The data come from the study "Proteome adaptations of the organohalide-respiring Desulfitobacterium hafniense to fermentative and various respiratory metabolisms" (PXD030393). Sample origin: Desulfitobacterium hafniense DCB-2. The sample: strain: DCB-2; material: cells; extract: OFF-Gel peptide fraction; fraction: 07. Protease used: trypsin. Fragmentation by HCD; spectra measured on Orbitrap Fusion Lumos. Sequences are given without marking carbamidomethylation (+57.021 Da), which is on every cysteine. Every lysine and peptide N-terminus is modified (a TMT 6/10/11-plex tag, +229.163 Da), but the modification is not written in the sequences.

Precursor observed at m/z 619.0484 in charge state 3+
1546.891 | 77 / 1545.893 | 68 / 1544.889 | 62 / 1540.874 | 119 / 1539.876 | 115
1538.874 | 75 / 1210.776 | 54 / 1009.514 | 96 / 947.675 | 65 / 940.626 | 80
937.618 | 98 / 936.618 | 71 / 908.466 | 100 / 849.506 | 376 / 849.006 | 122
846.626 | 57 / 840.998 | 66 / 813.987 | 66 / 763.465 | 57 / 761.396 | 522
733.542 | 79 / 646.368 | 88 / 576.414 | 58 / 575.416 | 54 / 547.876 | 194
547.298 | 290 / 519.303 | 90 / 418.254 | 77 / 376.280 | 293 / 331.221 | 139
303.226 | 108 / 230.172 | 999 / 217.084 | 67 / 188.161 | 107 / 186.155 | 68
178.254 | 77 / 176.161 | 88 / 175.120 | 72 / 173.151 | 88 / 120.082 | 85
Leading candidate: TSQ(+0.98)VDFTLKK
How sure: 99%
Alternative assignments: n/a
Formula: C76[13C]12H146N15[15N]3O24
Monoisotopic mass: 1854.1071 Da
Intensity explained: 61%
Bond coverage: 9 of 9
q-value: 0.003
Protein: Putative cell wall binding repeat 2-containing protein (Dhaf_4483, B8FWI6)
Species: Desulfitobacterium hafniense
Observed mass: 1854.123 Da
Residues whose order the peaks leave open: none
Fragment assignments: immonium F 120.082 | internal SQ(+0.98) 217.084 | cleaved tag 230.172 | a1 303.226 | b1 331.221 | y1 376.280 | b2 418.254 | a3 519.303 | b3 547.298 | y5^2+ 547.876 | b4 646.368 | y2 733.542 | b5 761.396 | y3 846.626 | b6 908.466 | y4 947.675 | b7 1009.514